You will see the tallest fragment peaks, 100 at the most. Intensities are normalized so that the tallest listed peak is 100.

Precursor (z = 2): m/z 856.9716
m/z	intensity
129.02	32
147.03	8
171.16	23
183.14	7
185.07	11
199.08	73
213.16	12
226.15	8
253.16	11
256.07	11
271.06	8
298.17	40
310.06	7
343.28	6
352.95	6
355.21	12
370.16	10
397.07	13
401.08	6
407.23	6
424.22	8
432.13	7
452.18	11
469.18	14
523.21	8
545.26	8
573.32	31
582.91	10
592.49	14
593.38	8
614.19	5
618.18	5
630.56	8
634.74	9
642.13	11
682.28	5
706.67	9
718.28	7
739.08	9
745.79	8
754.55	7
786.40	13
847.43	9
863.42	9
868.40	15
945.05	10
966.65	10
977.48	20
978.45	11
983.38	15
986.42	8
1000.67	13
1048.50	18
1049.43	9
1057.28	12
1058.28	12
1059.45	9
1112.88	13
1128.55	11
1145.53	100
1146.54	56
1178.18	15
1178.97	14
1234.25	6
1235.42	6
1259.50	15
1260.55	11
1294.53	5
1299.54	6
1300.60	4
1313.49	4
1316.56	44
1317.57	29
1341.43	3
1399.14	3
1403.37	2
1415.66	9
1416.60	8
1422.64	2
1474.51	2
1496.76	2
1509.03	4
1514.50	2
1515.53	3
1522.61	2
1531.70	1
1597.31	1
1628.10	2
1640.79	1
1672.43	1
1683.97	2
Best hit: VVVVGNPANTNCLTALK
Confidence in the match: 99%
Mods: none
Theoretical neutral mass: 1711.9291 Da
Share of listed intensity explained: 54%
Bond coverage: 11 of 16
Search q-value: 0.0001
Order not fixed by the main ion series: T10-C12, T14-L16
Ions assigned:
129.02  y1-H2O
147.03  y1
171.16  a2
199.08  b2
298.17  b3
432.13  y4
545.26  y5
573.32  y11^2
718.28  b8-H2O
863.42  y8
977.48  y9
978.45  y9 13C
1048.50  y10
1049.43  y10 13C
1128.55  y11-NH3
1145.53  y11
1146.54  y11 13C
1259.50  y12
1260.55  y12 13C
1299.54  y13-NH3
1300.60  y13-NH3 13C
1316.56  y13
1317.57  y13 13C
1415.66  y14
1416.60  y14 13C
1496.76  y15-H2O

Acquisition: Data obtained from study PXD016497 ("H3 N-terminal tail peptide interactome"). Species: Xenopus laevis. Experimental condition: material: egg extract; extract: biotinylated H3.3 N-terminal tail peptide pull-down, streptavidin beads. The proteins underwent trypsin digestion. The fragmentation method was HCD, and the measurements were made on Orbitrap Fusion. Fragment tolerance: 0.5 m/z.